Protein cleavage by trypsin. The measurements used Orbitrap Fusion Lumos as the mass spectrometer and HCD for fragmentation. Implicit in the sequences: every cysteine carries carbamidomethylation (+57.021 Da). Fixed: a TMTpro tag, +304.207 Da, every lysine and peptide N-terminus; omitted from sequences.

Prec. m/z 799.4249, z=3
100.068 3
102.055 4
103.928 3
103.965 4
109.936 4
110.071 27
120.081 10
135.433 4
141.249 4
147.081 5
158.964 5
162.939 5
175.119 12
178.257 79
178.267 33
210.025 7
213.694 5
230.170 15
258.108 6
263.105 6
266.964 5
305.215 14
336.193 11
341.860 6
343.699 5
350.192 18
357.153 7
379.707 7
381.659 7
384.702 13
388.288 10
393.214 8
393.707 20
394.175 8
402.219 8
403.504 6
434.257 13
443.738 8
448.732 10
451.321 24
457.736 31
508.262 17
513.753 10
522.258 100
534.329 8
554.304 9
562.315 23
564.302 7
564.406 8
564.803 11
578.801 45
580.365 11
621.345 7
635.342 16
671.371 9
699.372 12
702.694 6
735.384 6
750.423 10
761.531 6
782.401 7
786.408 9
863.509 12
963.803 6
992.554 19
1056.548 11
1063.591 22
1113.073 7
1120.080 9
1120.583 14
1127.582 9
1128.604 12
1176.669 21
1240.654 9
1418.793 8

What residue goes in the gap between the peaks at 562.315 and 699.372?
The spacing comes out at 137.057. That corresponds to histidine (H), residue mass 137.059.

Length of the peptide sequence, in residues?
17 amino acid residues.

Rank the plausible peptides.
* EQHSQELLAELLM[Oxidation]HLER	99%

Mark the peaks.
  102.055 imm E
  110.071 imm H
  175.119 y1
  258.108 int. QE
  305.215 intact tag
  350.192 b3(2+)
  384.702 b4-H2O(2+)
  393.707 b4(2+)
  434.257 b1
  448.732 b5-H2O(2+)
  457.736 b5(2+)
  522.258 b6(2+)
  554.304 y4
  562.315 b2
  564.302 y9(2+)
  578.801 b7(2+)
  635.342 b8(2+)
  671.371 a3
  699.372 b3
  735.384 b10(2+)
  750.423 y6-CH4SO
  786.408 b4
  863.509 y7-CH4SO
  992.554 y8-CH4SO
  1056.548 y8
  1063.591 y9-CH4SO
  1127.582 y9
  1176.669 y10-CH4SO
  1418.793 y12-CH4SO

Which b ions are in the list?
b1, b2, b3, b4, b5, b6, b7, b8 and b10.

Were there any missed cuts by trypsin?
Missed sites: 0.

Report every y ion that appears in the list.
y1, y4, y8 and y9.